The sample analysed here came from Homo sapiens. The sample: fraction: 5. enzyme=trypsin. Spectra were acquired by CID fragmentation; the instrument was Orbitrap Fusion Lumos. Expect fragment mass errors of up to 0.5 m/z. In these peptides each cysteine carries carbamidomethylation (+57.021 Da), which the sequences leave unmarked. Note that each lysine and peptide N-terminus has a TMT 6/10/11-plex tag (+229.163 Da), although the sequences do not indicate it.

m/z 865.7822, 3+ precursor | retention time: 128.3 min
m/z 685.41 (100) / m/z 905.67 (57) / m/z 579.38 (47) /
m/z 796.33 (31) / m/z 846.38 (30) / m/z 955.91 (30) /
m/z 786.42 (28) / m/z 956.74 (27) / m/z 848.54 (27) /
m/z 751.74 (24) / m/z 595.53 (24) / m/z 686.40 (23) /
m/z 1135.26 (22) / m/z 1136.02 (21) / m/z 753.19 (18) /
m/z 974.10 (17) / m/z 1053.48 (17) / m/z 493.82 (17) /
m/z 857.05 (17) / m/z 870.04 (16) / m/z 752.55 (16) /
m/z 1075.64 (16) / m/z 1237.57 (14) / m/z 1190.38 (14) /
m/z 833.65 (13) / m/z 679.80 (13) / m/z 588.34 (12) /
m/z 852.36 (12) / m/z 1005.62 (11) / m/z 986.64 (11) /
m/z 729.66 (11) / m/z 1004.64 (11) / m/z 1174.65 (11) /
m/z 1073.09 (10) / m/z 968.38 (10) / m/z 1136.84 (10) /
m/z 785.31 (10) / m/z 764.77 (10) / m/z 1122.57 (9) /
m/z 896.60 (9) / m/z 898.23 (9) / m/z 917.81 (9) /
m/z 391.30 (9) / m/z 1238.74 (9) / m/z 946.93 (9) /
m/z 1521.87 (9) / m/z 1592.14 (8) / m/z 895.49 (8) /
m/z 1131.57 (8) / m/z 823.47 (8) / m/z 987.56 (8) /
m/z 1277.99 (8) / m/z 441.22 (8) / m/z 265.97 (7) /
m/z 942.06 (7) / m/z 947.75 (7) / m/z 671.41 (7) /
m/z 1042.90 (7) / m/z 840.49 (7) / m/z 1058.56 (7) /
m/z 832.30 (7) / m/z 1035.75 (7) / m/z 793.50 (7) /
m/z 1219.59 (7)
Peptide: DFSPGLFEDPSVAFATPDPK (confidence 99%)
Formula: C115[13C]8H181N23[15N]2O36
Calculated monoisotopic mass: 2594.3310 Da
Mass error: -2.4 ppm
Explained intensity: 49%
Backbone bonds with an ion: 11 of 19
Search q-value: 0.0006
From protein: Retinoic acid-induced protein 1 (RAI1, Q7Z5J4)
Position in protein: 681-700
Organism: Homo sapiens
Annotation:
579.38: b_3
588.34: y_3
679.80: y_11^2+
685.41: y_4
686.40: y_4 M+1
786.42: y_5
796.33: b_13^2+
840.49: y_6-NH3
846.38: b_6
870.04: b_14^2+
896.60: b_15-H2O^2+
905.67: b_15^2+
946.93: b_16-H2O^2+
955.91: b_16^2+
1004.64: y_7 or b_17^2+
1058.56: y_8-NH3
1075.64: y_8
1122.57: b_8
1174.65: y_9
1219.59: b_9-H2O
1237.57: b_9
1238.74: b_9 M+1